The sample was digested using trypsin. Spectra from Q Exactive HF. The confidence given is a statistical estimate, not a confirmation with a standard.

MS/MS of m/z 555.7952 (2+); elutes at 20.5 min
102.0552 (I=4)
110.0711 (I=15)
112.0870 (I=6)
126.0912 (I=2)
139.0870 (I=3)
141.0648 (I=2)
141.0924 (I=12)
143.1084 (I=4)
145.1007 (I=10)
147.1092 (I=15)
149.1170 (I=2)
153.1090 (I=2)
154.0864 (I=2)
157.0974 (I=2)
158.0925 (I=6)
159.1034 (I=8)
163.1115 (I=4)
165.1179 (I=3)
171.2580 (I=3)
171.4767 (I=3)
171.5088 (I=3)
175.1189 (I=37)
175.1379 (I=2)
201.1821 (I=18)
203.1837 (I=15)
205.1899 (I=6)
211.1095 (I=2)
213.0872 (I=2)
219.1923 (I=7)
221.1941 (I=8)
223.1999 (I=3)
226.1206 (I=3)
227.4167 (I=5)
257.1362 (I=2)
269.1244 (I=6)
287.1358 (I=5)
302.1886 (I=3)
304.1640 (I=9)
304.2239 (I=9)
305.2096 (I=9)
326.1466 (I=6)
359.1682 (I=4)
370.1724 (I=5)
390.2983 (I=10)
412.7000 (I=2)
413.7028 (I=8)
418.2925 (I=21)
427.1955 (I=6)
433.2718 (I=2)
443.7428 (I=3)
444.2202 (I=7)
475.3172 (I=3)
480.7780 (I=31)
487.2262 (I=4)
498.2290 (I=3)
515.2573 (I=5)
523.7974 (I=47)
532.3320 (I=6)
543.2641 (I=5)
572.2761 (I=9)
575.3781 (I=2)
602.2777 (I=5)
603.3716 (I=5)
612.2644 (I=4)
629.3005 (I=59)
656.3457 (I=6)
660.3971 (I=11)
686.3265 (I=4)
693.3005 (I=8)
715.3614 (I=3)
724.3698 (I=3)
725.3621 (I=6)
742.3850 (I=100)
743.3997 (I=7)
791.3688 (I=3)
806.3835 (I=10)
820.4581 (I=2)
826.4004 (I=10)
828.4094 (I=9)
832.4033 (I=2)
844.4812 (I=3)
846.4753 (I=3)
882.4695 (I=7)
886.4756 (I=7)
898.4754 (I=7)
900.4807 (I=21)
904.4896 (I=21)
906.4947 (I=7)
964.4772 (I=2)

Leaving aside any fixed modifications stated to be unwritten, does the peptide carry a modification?
Yes, specifically an iTRAQ 8-plex tag on the N-terminus and oxidation on M6.

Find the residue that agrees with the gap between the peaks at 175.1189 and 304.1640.
The observed gap, 129.0451, agrees with the residue mass of glutamate (E), 129.0426.

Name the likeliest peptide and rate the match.
(itraq8)-IGGAGM(ox)ER
Match confidence: 0.99

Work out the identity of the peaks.
102.0552 → imm. E
112.0870 → imm. R-NH3
158.0925 → y1-NH3
175.1189 → y1
287.1358 → y2-NH3
304.1640 → y2
305.2096 → cleaved tag
390.2983 → a1
418.2925 → b1
444.2202 → y4-CH4SO
475.3172 → b2
515.2573 → y5-CH4SO
523.7974 → prec-CH4SO++
532.3320 → b3
572.2761 → y6-CH4SO
575.3781 → a4
603.3716 → b4
629.3005 → y7-CH4SO
660.3971 → b5
693.3005 → y7